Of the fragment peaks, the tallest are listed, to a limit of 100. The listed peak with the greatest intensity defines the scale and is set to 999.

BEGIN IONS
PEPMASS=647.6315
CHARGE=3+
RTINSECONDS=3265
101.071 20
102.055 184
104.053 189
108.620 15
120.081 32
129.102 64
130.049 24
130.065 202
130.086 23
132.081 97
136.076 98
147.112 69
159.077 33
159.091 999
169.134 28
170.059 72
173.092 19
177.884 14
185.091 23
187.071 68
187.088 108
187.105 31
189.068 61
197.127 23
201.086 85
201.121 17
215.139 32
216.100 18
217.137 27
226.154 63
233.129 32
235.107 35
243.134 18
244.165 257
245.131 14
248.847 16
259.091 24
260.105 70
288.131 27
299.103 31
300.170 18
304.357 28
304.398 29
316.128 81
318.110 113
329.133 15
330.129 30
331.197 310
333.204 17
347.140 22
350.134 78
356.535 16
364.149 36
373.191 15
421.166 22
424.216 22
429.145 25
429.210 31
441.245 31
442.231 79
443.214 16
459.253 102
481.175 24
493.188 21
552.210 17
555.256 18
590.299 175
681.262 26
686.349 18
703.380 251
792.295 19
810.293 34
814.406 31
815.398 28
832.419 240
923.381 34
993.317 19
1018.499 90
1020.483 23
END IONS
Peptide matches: {"MGEYAEELWELMQSPK": "high"}
PTMs: none
Molecular formula: C86H129N19O28S2
Error: +1.6 ppm
Cleavages seen: 13 of 15
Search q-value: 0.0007
Residues whose order the peaks leave open: M1-G2
Assigned peaks:
101.071: imm(Q)
102.055: imm(E)
104.053: imm(M)
129.102: y1-H2O
130.086: y1-NH3
136.076: imm(Y)
147.112: y1
159.077: int. GE-CO
159.091: imm(W)
173.092: int. AE-CO
185.091: int. SP
187.071: int. GE
189.068: b2
201.086: int. AE
215.139: int. EL-CO
217.137: int. LM-CO
226.154: y2-H2O
235.107: int. YA
243.134: int. EL
244.165: y2
245.131: int. LM
259.091: int. EE
260.105: int. MQ
288.131: int. WE-CO
300.170: int. LW
316.128: int. WE
318.110: b3
330.129: int. AEE
331.197: y3
347.140: int. MQS
350.134: int. GEY
364.149: int. EYA
373.191: int. LMQ
429.210: int. ELW
441.245: y4-H2O
442.231: y4-NH3
443.214: int. AEEL
459.253: y4
481.175: b4
493.188: int. EYAE
552.210: b5
590.299: y5
686.349: y6-NH3
703.380: y6
810.293: b7
814.406: y7-H2O
815.398: y7-NH3
832.419: y7
923.381: b8
1018.499: y8

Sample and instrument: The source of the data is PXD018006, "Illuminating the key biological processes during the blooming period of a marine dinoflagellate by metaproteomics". This sample is of Prorocentrum donghaiense origin. Experimental condition: material: cells (field phytoplankton); setting: coastal sea, dinoflagellate bloom area; extract: tryptic peptides, high-pH reversed-phase fraction. The digesting enzyme was trypsin. The measurements used Q Exactive HF as the mass spectrometer and HCD for fragmentation.